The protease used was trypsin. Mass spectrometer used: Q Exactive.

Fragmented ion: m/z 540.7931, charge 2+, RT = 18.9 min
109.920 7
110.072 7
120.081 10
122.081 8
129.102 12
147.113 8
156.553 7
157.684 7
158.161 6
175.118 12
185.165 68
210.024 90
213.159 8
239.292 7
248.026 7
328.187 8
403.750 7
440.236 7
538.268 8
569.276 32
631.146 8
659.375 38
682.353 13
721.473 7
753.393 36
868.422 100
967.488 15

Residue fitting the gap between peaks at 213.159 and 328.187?
Subtraction gives 115.028, which matches the residue mass of aspartate (D) (115.027).

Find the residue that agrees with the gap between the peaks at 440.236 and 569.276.
They sit 129.040 apart, and that matches glutamate (E) (residue mass 129.043).

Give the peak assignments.
y1 at 175.118, y3 at 440.236, y4 at 569.276, y5 at 682.353, y6 at 753.393, y7 at 868.422, y8 at 967.488, b2 at 213.159, b3 at 328.187, a2 at 185.165, imm. H at 110.072

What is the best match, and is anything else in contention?
1) IVDAIEHQR	near certain, 99%

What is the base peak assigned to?
Peak at m/z 868.422, assigned y7: the last 7 residues (DAIEHQR), charge 1+.